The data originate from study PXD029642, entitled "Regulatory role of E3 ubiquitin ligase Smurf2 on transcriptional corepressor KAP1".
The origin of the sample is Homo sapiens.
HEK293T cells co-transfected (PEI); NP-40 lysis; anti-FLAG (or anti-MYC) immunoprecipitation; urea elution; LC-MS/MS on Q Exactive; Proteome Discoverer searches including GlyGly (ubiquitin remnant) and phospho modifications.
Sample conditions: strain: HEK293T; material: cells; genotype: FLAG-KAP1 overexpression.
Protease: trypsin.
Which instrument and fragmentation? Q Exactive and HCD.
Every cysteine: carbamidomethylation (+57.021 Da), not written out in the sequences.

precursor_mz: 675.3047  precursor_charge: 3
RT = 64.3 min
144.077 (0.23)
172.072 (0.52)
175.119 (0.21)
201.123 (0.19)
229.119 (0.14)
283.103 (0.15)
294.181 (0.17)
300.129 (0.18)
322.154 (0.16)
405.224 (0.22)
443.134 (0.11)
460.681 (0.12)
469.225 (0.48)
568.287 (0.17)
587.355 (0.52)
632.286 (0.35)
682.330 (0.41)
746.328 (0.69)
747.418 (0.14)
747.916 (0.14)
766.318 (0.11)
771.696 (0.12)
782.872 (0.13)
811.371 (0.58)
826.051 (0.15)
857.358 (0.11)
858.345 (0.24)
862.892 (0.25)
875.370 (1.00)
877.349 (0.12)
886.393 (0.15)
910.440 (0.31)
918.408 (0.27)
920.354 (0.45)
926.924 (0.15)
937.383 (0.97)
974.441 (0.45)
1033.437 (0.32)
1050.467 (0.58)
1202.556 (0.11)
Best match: (+43.01)-QQCFSKDIVENYFM(+15.99)R
Posterior probability: 85%
Other possibilities: another sequence or form [15%]
Monoisotopic mass: 2022.8928 Da | Precursor mass error: -0.3 ppm | Bond coverage: 12 of 14 | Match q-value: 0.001 | Taxon: Homo sapiens | Residues whose order the peaks leave open: F4-K6
Peak identities: a1 144.077, b1 172.072, y1 175.119, int DI-CO 201.123, int DI 229.119, b2-NH3 283.103, b2 300.129, y2 322.154, y3-CH4SO 405.224, b3-NH3 443.134, b7-NH3++ 460.681, y3 469.225, y4-CH4SO 568.287, y4 632.286, y5-CH4SO 682.330, y5 746.328, y12++ 782.872, y6-CH4SO 811.371, y6-H2O 857.358, y6-NH3 858.345, y13++ 862.892, y6 875.370, y7-CH4SO 910.440, y14-NH3++ 918.408, b7-NH3 920.354, y14++ 926.924, b7 937.383, y7 974.441, b8-NH3 1033.437, b8 1050.467, y9 1202.556